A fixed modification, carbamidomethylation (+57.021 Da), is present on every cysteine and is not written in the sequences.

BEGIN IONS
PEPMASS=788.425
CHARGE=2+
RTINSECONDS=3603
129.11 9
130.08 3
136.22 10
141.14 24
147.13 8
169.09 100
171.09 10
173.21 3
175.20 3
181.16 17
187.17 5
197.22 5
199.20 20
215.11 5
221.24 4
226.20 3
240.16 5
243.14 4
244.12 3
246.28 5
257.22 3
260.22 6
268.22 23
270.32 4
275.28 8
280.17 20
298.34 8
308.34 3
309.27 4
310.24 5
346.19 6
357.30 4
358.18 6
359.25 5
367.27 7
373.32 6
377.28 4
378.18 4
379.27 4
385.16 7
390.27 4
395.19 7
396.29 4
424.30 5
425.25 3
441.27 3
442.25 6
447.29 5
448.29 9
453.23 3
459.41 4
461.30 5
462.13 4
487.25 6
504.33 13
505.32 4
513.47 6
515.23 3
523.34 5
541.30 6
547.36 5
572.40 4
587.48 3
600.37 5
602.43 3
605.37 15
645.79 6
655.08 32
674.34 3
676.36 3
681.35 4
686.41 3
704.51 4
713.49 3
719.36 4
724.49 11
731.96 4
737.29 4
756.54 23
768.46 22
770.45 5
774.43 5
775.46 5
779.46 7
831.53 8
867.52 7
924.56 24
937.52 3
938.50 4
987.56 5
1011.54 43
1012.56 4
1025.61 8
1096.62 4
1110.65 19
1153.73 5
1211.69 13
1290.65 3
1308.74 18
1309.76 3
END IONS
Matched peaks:
147.13,y1 +K
275.28,y2 +K
390.27,y3 +D
461.30,y4 +A
831.53,y8
987.56,y10 +GV
215.11,b2 +IT
442.25,b4 +LN
129.11,y1-H2O
257.22,y2-H2O
756.54,y7-H2O
197.22,b2-H2O
310.24,b3-H2O
424.30,b4-H2O
572.40,b5-NH3
187.17,a2
First choice: ITLNM(+15.99)GVGEAIADKK [good, 90%]
Molecular formula: C67H118N18O23S
Theoretical neutral mass: 1574.8338 Da
Intensity explained: 13%
Bonds covered: 8 of 14
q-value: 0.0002
Residues whose order the peaks leave open: I1-T2, L3-N4, G6-V7, G8-I11

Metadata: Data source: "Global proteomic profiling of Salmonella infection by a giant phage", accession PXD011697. Species sampled: Salmonella phage SPN3US. Experimental condition: material: cells; medium: M9CA medium with glucose. Digestion protease: trypsin. What were the spectra measured on? Orbitrap Fusion Lumos. The fragment scans are low resolution (about ±0.5 m/z).